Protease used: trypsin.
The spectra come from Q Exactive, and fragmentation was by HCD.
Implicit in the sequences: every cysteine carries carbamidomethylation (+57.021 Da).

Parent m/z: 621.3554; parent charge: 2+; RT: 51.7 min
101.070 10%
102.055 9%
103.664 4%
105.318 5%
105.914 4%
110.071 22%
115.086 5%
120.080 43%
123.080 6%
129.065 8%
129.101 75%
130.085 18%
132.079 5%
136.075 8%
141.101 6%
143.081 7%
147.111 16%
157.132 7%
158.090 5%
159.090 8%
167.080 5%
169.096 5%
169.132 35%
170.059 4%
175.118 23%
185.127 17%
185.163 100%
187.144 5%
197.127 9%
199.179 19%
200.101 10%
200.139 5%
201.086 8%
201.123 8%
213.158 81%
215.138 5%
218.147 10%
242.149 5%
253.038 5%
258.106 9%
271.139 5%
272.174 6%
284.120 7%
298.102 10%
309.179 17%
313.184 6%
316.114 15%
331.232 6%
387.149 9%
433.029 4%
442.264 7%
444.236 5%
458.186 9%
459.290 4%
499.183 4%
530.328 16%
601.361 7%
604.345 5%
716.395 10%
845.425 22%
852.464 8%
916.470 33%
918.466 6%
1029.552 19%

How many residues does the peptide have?
The peptide has 12 residues.

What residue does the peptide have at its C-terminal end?
Lysine, symbol K.

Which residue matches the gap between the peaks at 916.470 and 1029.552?
A gap of 113.082 fits leucine or isoleucine (L/I), residue mass 113.084.

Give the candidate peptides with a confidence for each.
VLIAEDAAQLAK
Confidence in the match: 99%

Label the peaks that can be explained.
147.111 y1; 218.147 y2; 331.232 y3; 459.290 y4; 530.328 y5; 601.361 y6; 716.395 y7; 845.425 y8; 916.470 y9; 1029.552 y10; 213.158 b2; 129.101 y1-H2O; 130.085 y1-NH3; 200.139 y2-H2O; 201.123 y2-NH3; 442.264 y4-NH3; 185.163 a2; 115.086 internal-AA-CO; 143.081 internal-AA; 157.132 internal-IA-CO; 185.127 internal-IA; 200.101 internal-AQ; 201.086 internal-AE; 242.149 internal-QL; 258.106 internal-DAA; 271.139 internal-AAQ; 298.102 internal-AED-H2O; 313.184 internal-AQL; 316.114 internal-AED; 387.149 internal-AEDA; 101.070 immonium Q; 102.055 immonium E